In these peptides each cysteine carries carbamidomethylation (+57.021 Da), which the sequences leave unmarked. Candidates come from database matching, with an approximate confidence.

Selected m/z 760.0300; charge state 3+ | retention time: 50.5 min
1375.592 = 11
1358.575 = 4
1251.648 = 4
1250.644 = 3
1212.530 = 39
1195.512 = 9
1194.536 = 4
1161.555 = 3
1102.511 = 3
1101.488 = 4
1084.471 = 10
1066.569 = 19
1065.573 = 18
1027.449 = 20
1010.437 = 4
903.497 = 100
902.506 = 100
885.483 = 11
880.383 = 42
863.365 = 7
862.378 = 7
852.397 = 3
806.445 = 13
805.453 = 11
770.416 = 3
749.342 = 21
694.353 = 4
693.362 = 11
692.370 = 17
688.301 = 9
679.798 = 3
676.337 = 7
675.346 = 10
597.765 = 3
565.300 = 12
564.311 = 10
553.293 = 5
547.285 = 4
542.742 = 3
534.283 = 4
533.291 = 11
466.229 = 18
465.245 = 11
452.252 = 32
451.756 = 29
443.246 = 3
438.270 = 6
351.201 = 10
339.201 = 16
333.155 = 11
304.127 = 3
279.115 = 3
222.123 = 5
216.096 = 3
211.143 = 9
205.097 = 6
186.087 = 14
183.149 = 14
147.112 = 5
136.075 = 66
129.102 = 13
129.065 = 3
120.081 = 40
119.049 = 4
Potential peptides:
* KFENTEMFGQYPLQVNGFK at M+1 - moderate
* KFENTEMFGQYPLQVN[Deamidated]GFK - very weak
Observed mass: 2277.068 Da (M+1 peak)
Annotation (first sequence): imm. F at 120.081; y1-H2O at 129.102; imm. Y at 136.075; y1 at 147.112; int PL-CO at 183.149; int GQ at 186.087; int FG at 205.097; int PL at 211.143; int NT at 216.096; int MF at 279.115; int FGQ at 333.155; int PLQ at 339.201; y3 at 351.201; int PLQV at 438.270; y8-NH3++ at 443.246; y8++ at 451.756; y4 at 465.245; y9++ at 533.291; b9++ at 542.742; y5-NH3 at 547.285; y5 at 564.311; b10-H2O++ at 597.765; y6-NH3 at 675.346; b11++ at 688.301; y6 at 692.370; b6 at 749.342; y7 at 805.453; b7-H2O at 862.378; b7 at 880.383; y8-NH3 at 885.483; y8 at 902.506; b8 at 1027.449; y9 at 1065.573; y9 isotope at 1066.569; b9 at 1084.471; b10-NH3 at 1195.512; b10 at 1212.530; y11 at 1250.644; y11 isotope at 1251.648; b11-NH3 at 1358.575; b11 at 1375.592

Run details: This sample is of Homo sapiens origin. Digestion protease: trypsin. Fragmentation mode: HCD.